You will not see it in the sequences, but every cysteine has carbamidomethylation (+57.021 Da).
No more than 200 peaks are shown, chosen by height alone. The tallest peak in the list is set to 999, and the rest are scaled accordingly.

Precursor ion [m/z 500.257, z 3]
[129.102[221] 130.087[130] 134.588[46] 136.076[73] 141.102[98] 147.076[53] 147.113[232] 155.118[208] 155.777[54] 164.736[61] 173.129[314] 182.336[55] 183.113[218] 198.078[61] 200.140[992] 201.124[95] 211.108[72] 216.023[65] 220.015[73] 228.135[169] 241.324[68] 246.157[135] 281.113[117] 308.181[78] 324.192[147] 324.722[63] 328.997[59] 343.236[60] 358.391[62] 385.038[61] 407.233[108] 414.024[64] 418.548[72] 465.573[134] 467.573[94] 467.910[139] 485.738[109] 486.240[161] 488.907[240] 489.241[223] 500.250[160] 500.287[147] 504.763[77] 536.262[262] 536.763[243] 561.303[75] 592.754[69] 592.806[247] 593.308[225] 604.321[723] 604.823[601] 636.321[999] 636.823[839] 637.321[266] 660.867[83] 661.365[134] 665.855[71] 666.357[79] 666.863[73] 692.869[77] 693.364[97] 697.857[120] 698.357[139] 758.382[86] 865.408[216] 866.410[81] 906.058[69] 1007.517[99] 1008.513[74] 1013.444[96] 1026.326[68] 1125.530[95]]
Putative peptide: NLSLTYREDM[Oxidation]LK [very high]
Elemental formula: C64H107N17O22S
Calculated monoisotopic mass: 1497.7497 Da
Bonds covered: 7 of 11
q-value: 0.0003
Source protein: glutamate synthase (NADH) (PBANKA_1009500, A0A509AMP0)
Residues: 1684-1695
Observed mass: 1497.749 Da
Residues the ladder does not order: Y6-D9, M10-L11
Fragment annotation:
| m/z | ion |
|---|---|
| 147.113 | y1 +K |
| 407.233 | y3 +M[Oxidation]L |
| 485.738 | y7²⁺ |
| 536.262 | y8²⁺ +T |
| 592.806 | y9²⁺ +L |
| 636.321 | y10²⁺ +S |
| 692.869 | y11²⁺ +L |
| 228.135 | b2 +NL |
| 129.102 | y1-H2O |
| 130.087 | y1-NH3 |
| 343.236 | y3-CH4SO |
| 1007.517 | y8-CH4SO |
| 604.321 | y10-CH4SO²⁺ |
| 660.867 | y11-CH4SO²⁺ |
| 211.108 | b2-NH3 |
| 200.140 | a2 |
| 136.076 | Imm-Y |
| 536.763 | y8²⁺+i |
| 593.308 | y9²⁺+i |
| 604.823 | y10-CH4SO²⁺+i |
| 636.823 | y10²⁺+i |
| 637.321 | y10²⁺+2i |
| 661.365 | y11-CH4SO²⁺+i |
| 693.364 | y11²⁺+i |
| 1008.513 | y8-CH4SO+i |

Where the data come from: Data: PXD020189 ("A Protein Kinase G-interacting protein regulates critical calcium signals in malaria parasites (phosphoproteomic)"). The sample was obtained from Plasmodium berghei ANKA. Recorded for this sample: strain: ANKA. Digestion was done with trypsin. Instrument = Orbitrap Fusion Lumos.